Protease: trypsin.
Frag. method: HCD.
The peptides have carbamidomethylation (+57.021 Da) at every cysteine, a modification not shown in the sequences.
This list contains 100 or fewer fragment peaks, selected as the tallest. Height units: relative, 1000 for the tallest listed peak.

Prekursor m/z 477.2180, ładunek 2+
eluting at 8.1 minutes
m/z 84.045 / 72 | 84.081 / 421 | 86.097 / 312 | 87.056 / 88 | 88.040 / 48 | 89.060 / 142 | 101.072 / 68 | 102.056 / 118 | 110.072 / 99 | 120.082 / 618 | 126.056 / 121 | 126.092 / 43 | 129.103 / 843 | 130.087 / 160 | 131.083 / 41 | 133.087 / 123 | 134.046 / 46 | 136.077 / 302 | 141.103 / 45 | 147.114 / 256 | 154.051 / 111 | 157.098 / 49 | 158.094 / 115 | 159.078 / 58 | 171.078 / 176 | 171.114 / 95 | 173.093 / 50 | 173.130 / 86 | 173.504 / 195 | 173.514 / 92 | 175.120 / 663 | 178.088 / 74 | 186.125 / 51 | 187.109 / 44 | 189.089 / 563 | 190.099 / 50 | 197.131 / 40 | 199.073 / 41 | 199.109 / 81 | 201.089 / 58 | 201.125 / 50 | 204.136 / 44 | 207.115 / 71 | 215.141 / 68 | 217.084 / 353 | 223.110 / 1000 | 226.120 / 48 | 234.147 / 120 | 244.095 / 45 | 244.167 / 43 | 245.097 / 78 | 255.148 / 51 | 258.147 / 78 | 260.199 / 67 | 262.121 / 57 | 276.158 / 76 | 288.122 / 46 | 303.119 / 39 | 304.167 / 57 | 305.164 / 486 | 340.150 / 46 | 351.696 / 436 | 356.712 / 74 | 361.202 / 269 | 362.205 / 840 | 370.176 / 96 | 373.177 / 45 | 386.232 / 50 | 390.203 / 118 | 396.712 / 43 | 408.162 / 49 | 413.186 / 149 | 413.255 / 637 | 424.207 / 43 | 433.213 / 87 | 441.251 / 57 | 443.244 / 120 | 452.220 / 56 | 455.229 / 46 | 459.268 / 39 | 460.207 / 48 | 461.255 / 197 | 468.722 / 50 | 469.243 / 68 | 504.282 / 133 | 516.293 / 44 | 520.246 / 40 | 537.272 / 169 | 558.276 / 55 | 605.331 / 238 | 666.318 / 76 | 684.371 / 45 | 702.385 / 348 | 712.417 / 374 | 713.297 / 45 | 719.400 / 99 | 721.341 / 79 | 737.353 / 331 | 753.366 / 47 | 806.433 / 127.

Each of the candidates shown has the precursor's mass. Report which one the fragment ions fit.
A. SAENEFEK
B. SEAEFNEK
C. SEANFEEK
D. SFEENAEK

Candidate B, SEAEFNEK. Matches (b and y ions) = 5 for A, 8 for B, 6 for C and 2 for D.

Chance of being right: 0.99
Interpreted peaks: {"84.05": "imm. E-H2O", "84.08": "imm. K-NH3", "87.06": "imm. N", "102.06": "imm. E", "120.08": "imm. F", "129.10": "y1-H2O", "130.09": "y1-NH3", "147.11": "y1", "189.09": "a2", "199.07": "b2-H2O", "217.08": "b2", "258.15": "y2-H2O", "276.16": "y2", "288.12": "b3", "373.18": "y3-NH3", "390.20": "y3", "520.25": "y4-NH3", "537.27": "y4", "666.32": "y5", "737.35": "y6"}